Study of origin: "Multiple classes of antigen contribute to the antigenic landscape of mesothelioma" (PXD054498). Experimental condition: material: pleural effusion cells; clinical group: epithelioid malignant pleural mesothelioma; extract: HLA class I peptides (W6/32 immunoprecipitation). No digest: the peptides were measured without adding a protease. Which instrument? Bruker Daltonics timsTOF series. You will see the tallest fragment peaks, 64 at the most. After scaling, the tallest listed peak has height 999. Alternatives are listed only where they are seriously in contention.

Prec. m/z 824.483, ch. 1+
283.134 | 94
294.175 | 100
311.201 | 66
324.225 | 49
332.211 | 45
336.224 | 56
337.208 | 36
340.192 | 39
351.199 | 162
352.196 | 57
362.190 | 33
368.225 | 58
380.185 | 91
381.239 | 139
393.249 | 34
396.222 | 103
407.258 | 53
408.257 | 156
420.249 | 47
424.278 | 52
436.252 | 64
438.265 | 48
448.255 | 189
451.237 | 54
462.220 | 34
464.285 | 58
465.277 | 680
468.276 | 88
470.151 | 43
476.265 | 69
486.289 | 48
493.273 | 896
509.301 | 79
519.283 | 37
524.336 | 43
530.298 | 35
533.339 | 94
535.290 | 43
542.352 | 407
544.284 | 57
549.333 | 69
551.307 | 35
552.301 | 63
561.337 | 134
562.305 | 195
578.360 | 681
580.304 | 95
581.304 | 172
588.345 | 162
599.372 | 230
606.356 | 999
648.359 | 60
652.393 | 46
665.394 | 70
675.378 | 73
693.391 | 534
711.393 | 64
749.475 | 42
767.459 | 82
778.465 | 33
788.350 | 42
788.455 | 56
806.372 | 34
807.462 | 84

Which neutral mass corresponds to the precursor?
Neutral mass = 1 × (m/z − 1.00728) = 823.476 Da.

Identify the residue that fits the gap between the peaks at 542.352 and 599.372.
Measured gap 57.020 versus residue mass 57.021: a match to glycine (G).

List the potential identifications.
GPAGPILSL [85%]; else GPGAPLISL [15%]

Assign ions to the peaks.
b4: 283.134
PIL internal: 324.225
y3: 332.211
a5: 352.196
b5: 380.185
PAGPI internal: 436.252
a6: 465.277
b6: 493.273
y5-H2O: 524.336
y5: 542.352
PAGPIL internal: 549.333
a7: 578.360
b7-H2O: 588.345
y6: 599.372
b7: 606.356
y7-H2O: 652.393
a8: 665.394
b8-H2O: 675.378
b8: 693.391
y8: 767.459
precursor-NH3: 807.462

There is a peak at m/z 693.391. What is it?
The identity of the m/z 693.391 peak is b8: the first 8 residues (GPAGPILS), charge 1+.

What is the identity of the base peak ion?
The ion observed at m/z 606.356 is b7. It represents the first 7 residues (GPAGPIL), charge 1+.

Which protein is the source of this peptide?
MKI67 FHA domain-interacting nucleolar phosphoprotein (NIFK, Q9BYG3), residues 6 to 14.